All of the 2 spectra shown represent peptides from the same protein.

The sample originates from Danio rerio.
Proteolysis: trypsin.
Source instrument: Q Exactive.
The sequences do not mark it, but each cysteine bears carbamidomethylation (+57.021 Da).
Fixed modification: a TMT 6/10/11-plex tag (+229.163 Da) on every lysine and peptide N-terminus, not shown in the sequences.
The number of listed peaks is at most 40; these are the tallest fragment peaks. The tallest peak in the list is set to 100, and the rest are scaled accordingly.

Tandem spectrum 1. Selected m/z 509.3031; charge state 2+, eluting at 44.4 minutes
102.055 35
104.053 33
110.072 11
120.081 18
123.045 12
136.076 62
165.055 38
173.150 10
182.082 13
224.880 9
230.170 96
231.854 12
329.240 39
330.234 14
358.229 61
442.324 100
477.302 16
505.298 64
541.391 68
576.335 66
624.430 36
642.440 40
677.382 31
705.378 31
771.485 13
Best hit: VIVTEID (fairly high, 95%)
Matched peaks:
102.055,imm(E)
230.170,tag ion
329.240,b1
442.324,b2
541.391,b3
624.430,b4-H2O
642.440,b4
771.485,b5

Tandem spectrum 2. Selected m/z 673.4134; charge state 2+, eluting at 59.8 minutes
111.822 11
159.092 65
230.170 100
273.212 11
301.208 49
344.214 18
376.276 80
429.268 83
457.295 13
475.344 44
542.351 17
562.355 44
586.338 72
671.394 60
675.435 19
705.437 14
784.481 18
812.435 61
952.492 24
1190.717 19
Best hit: AQIELWK (high, 99%)
Matched peaks:
159.092,imm(W)
230.170,tag ion
273.212,a1
301.208,b1
376.276,y1
429.268,b2
542.351,b3
562.355,y2
671.394,b4
675.435,y3
784.481,b5

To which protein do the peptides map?
adenosylhomocysteinase (ahcy, Q803T5).

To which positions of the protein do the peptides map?
VIVTEID (240-246), AQIELWK (369-375).

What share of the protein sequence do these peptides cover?
14 out of 433 residues (3%).